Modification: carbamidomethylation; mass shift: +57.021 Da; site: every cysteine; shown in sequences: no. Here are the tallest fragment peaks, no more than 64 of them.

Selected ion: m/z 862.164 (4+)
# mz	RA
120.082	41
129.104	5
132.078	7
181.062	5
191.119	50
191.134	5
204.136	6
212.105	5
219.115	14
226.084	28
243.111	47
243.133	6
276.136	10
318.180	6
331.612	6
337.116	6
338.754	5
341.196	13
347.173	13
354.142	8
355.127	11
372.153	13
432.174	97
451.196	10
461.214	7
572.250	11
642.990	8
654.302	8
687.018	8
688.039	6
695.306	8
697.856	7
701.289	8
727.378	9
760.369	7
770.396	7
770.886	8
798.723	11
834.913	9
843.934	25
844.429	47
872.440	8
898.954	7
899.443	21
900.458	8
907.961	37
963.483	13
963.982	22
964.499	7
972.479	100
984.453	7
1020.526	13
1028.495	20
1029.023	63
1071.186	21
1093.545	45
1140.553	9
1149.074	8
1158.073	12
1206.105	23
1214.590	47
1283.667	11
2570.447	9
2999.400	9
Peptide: AFQNQENSVNQEIEQFQQAIEKDKEEHGK, 99%
Modified residues: none
Intensity explained: 64%
From protein: Structural maintenance of chromosomes protein 6 (SMC6, Q96SB8)
Residues: 419-447
Observed mass: 3444.627 Da
Assigned peaks: Imm-F 120.082, y1-H2O 129.104, a2 191.119, y2 204.136, b2 219.115, int. QN 243.111, y6^3+ 243.133, int. FQ 276.136, y3 341.196, b3 347.173, int. NQE-H2O 354.142, int. NQE 372.153, b4 461.214, b5-NH3 572.250, y12-NH3^2+ 697.856, b6-NH3 701.289, y6 727.378, y13^2+ 770.396, y14^2+ 843.934, y14^2+ isotope 844.429, y15-H2O^2+ 898.954, y15-NH3^2+ 899.443, y15^2+ 907.961, y16-H2O^2+ 963.483, y16-H2O^2+ isotope 963.982, y16^2+ 972.479, y17^2+ 1029.023, y18^2+ 1093.545, y19-NH3^2+ 1149.074, y20^2+ 1214.590, y11 1283.667

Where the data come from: Organism: Homo sapiens. Enzymatic digestion was performed using trypsin. Fragmentation used: HCD.